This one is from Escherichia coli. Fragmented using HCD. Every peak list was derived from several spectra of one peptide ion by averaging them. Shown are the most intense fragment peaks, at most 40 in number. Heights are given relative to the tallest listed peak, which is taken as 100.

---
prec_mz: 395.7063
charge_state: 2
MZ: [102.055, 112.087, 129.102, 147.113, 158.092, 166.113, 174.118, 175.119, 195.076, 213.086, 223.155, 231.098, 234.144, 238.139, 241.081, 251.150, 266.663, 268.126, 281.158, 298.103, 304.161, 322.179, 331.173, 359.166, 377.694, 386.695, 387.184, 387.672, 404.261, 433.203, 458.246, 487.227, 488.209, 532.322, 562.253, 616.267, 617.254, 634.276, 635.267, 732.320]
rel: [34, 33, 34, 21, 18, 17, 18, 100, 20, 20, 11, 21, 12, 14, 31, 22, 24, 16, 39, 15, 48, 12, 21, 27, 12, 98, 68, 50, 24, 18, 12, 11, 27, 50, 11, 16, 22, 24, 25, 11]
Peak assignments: 175.119 (y1+), 404.261 (y3+), 532.322 (y5+), 266.663 (y5++), 158.092 (y1-NH3+), 322.179 (y6-H2O++), 241.081 (b2-H2O+), 298.103 (b3-H2O+), 102.055 (a1+), 231.098 (a2+), 386.695 (precursor-H2O++), 112.087 (immonium R-NH3)
Candidate peptides: {"EEGATKR": "99%"}
Molecular formula: C31H55N11O13
Monoisotopic mass: 789.3981 Da
Share of listed intensity explained: 42%
Cleavages seen: 3 of 6
Taxon: Escherichia coli